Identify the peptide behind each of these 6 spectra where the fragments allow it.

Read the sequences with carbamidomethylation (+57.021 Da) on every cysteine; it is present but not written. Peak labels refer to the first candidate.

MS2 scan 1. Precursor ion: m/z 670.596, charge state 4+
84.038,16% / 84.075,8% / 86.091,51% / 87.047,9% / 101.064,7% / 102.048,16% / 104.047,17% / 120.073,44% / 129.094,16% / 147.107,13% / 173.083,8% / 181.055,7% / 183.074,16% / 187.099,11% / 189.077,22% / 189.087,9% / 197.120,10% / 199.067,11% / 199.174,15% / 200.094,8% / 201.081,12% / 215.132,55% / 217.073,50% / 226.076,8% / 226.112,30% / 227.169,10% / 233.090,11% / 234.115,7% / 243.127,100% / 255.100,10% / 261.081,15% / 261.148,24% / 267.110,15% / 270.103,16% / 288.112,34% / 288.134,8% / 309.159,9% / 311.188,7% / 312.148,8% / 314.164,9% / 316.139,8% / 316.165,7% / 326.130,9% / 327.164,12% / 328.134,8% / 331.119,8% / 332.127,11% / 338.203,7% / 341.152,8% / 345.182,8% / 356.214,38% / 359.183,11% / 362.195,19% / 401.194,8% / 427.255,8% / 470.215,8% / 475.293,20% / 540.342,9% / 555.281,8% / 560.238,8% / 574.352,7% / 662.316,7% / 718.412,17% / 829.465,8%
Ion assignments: 475.29 y4, 574.35 y5, 718.41 y7, 356.21 b3, 540.34 b5, 345.18 y3-NH3, 338.20 b3-H2O
Putative IDs:
1. IELIASENFVSEAVMEAQGSVLTNK (60%)
2. something else (40%)

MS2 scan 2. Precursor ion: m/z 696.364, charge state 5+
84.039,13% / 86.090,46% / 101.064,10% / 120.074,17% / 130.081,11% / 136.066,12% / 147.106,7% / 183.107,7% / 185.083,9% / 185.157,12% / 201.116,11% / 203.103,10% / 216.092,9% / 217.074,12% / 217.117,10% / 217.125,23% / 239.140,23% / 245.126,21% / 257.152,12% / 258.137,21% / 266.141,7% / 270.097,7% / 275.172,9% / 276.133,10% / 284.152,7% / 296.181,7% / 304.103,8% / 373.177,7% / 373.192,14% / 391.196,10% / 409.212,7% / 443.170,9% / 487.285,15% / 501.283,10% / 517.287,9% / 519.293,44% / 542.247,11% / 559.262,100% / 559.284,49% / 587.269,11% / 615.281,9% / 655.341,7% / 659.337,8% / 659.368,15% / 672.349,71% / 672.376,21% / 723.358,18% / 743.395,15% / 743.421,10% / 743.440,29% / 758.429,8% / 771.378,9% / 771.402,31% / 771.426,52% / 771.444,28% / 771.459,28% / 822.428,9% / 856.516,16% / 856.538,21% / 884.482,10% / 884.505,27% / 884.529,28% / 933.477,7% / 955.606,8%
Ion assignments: 275.17 y2, 519.29 y4, 723.36 y6, 822.43 y7, 559.26 b5, 672.35 b6, 771.43 b7, 884.51 b8, 501.28 y4-H2O, 542.25 b5-NH3, 743.42 a7
Putative IDs:
1. VRGMDIVIVTTANTDEEARELLTQVGM[Oxidation]PFQK (90%)
Modified residues: oxidation on M27
Residues the ladder does not order: V1-D5, V9-Q24, G26-M27, P28-F29, Q30-K31

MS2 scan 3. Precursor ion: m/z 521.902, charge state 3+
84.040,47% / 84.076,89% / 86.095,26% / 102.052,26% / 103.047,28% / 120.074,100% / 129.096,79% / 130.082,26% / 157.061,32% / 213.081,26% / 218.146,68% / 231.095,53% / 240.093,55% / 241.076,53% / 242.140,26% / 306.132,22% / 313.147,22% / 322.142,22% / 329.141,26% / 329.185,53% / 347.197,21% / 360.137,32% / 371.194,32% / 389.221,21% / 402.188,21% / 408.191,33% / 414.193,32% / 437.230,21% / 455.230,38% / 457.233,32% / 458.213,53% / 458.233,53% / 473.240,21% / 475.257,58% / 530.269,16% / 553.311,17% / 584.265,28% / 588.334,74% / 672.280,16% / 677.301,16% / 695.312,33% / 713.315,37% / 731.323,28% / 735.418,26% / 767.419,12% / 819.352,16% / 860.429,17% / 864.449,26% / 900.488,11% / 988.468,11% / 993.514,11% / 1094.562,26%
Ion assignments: 218.15 y2, 347.20 y3, 475.26 y4, 588.33 y5, 735.42 y6, 864.45 y7, 993.51 y8, 1094.56 y9, 437.23 y11^3, 329.19 y3-H2O, 457.23 y4-H2O, 458.23 y4-NH3, 157.06 b2-H3PO4, 473.24 b5-H3PO4, 731.32 b7-H3PO4, 371.19 int. LQE, 389.22 int. FLQ, 86.10 imm(L/I)
Putative IDs:
1. S[Phospho]SSKTEEFLQEAK (40%)
2. SS[Phospho]SKTEEFLQEAK (35%)
3. SSS[Phospho]KTEEFLQEAK (15%)
4. SSSKT[Phospho]EEFLQEAK (5%)
Too few site-determining ions to place the modification firmly.

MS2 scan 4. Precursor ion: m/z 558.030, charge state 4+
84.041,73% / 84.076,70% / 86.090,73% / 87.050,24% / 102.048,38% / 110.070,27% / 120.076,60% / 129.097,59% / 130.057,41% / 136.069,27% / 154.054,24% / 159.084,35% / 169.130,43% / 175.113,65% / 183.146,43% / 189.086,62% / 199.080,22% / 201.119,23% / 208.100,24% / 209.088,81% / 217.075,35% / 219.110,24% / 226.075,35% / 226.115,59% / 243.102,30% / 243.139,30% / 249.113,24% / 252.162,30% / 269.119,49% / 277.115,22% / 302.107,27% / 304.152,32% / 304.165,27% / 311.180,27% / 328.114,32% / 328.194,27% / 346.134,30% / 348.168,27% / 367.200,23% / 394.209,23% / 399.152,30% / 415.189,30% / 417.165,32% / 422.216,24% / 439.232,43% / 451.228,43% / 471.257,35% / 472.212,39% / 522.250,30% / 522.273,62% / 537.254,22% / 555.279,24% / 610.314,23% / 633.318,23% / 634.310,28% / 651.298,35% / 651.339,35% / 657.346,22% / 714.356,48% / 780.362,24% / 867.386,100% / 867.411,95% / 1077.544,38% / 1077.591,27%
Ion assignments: 304.17 y2, 451.23 y3, 226.12 y3^2, 522.27 y4, 651.30 y5, 780.36 y6, 867.39 y7, 471.26 b4, 657.35 b5, 714.36 b6
Putative IDs:
1. NKIDWGPVNQPISEEAFER (99%)
Modified residues: none
Residues the ladder does not order: N1-D4, P7-I12, E18-R19

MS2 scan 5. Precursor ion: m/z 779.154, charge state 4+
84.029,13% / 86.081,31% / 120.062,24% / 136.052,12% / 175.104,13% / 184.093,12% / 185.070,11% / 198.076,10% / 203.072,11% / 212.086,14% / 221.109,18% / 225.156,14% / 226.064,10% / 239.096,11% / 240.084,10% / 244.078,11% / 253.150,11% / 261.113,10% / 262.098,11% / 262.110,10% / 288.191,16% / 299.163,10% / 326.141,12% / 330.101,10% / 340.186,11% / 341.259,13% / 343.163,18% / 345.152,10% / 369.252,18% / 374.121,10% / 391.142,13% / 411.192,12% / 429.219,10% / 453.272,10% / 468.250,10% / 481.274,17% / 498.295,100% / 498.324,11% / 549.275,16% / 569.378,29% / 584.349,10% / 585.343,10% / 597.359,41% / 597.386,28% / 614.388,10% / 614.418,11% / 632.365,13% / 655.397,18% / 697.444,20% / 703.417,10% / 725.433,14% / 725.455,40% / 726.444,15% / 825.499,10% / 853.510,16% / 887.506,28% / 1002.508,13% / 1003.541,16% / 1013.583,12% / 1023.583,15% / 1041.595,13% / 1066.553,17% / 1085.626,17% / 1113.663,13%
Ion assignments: 632.37 y5, 498.30 b4, 725.43 b6, 1002.51 y9-CH4SO, 481.27 b4-NH3, 341.26 a3
Putative IDs:
1. RLVEVQQTSAMLTTFNEVDM[Oxidation]TAVMNLR (30%)
2. RLVEVQQTSAMLTTFNEVDMTAVM[Oxidation]NLR (20%)
3. RLVEVQQTSAM[Oxidation]LTTFNEVDMTAVMNLR (10%)
4. something else (40%)
Too few site-determining ions to place the modification firmly.

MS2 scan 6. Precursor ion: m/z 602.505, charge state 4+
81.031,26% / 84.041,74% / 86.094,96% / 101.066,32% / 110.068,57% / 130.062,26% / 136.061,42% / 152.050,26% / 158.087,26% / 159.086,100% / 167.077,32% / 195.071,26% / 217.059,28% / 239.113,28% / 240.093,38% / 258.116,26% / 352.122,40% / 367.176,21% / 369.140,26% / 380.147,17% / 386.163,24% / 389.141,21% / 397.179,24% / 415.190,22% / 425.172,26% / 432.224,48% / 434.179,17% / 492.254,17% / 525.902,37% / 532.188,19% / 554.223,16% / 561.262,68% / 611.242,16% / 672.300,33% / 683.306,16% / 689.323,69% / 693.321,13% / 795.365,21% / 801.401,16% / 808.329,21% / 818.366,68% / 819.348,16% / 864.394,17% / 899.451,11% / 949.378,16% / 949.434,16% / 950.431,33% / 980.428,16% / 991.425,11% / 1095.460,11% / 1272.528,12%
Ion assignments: 432.22 y3, 561.26 y4, 689.32 y5, 818.37 y6, 795.37 b8, 1272.53 b12, 415.19 y3-NH3, 672.30 y5-NH3, 864.39 b9-H2O, 86.09 imm(L/I)
Putative IDs:
1. IGETHEGASQM[Oxidation]DWMEQEQER (70%)
2. IGETHEGASQMDWM[Oxidation]EQEQER (20%)
Too few site-determining ions to place the modification firmly.

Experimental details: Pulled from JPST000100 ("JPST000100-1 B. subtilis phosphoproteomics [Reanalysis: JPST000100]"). The sample was obtained from Bacillus subtilis. Bacterial protein digestion, phosphopeptide enrichment, LC-MS/MS on a TripleTOF 5600. Proteolysis: trypsin. Acquired on TripleTOF 5600.